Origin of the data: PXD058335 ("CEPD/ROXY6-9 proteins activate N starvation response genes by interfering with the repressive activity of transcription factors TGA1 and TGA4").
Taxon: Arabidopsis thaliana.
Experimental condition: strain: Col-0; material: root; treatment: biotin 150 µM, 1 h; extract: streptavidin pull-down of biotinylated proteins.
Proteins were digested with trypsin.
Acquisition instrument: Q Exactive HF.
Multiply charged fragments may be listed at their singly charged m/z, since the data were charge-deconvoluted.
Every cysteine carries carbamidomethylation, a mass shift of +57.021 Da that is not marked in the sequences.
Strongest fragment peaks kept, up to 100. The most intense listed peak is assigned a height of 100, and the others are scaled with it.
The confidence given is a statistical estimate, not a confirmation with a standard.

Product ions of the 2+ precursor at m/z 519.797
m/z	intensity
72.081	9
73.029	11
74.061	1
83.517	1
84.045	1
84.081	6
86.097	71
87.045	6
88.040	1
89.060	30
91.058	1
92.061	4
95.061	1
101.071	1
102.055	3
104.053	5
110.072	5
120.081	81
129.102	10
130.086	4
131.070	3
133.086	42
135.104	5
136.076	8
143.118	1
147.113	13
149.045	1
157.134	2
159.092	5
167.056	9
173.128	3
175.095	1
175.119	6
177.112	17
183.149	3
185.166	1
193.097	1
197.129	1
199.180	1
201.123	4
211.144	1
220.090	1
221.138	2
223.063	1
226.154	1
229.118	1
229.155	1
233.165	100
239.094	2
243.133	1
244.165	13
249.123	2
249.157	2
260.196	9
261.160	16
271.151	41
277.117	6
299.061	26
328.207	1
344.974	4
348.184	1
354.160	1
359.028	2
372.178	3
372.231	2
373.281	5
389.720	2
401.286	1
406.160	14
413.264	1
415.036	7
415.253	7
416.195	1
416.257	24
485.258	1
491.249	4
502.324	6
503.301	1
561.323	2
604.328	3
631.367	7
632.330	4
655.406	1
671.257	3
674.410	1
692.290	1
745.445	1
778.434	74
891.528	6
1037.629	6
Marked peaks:
147.113 y1
260.196 y2
373.281 y3
502.324 y4
631.367 y5
778.434 y6
389.720 y6(2+)
891.528 y7
261.160 b2
129.102 y1-H2O
130.086 y1-NH3
233.165 a2
243.133 int EL
249.123 int FE-CO
277.117 int FE
372.178 int EEL
406.160 int FEE
485.258 int EELI
84.045 E-H2O immonium
84.081 K-NH3 immonium
86.097 L/I immonium
102.055 E immonium
120.081 F immonium
Shortlist:
#1 FIFEELIK [near certain]
Theoretical neutral mass: 1037.5797 Da | Cleavages seen: 7 of 7 | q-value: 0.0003 | Neutral mass: 1037.579 Da | Order not shown by the fragments: none